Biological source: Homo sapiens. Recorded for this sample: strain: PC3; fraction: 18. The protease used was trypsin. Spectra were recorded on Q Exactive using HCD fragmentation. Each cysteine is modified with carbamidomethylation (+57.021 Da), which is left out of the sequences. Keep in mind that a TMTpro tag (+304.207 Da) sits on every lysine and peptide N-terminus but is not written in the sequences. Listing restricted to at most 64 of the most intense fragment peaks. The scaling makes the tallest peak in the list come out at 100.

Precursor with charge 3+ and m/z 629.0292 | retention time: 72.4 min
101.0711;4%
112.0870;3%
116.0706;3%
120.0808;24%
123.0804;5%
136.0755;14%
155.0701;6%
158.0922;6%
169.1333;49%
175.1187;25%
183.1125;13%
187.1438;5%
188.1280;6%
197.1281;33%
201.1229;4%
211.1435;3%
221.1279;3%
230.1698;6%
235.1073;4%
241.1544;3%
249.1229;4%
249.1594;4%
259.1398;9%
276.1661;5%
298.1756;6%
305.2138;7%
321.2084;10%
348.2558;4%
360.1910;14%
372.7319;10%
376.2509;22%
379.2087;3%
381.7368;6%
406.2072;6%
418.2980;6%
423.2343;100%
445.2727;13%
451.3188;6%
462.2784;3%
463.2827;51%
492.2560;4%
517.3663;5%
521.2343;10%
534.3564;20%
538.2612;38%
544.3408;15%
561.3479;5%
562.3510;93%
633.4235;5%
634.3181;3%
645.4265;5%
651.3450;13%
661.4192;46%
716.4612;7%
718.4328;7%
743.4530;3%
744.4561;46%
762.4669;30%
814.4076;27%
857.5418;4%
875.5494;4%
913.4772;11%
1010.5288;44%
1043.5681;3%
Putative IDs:
1) ASVVTLPVYLN(deam)FTR (0.99)
PTMs: deamidation on N11; Molecular formula: C82[13C]7H142N18[15N]2O24; Theoretical neutral mass: 1884.0681 Da; Error: -1.3 ppm; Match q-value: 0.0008; From protein: Cytoplasmic dynein 1 heavy chain 1 (DYNC1H1, Q14204); Residues: 4602-4615; Protein's organism: Homo sapiens; Order not fixed by the main ion series: none
What each peak is: 112.09 immonium R-NH3, 120.08 immonium F, 136.08 immonium Y, 158.09 y(1)-NH3, 169.13 PV-CO internal, 175.12 y(1), 183.11 VT-H2O internal, 197.13 PV internal, 201.12 VT internal, 211.14 LP internal, 221.13 FT-CO internal, 249.12 FT internal, 259.14 y(2)-NH3, 276.17 y(2), 305.21 intact tag, 348.26 a(1), 360.19 PVY internal, 376.25 b(1), 406.21 y(3)-NH3, 423.23 y(3), 445.27 b(2)-H2O, 463.28 b(2), 521.23 y(4)-NH3, 534.36 a(3), 538.26 y(4), 544.34 b(3)-H2O, 562.35 b(3), 633.42 a(4), 634.32 y(5)-NH3, 651.35 y(5), 661.42 b(4), 744.46 b(5)-H2O, 762.47 b(5), 814.41 y(6), 857.54 b(6)-H2O, 875.55 b(6), 913.48 y(7), 1010.53 y(8)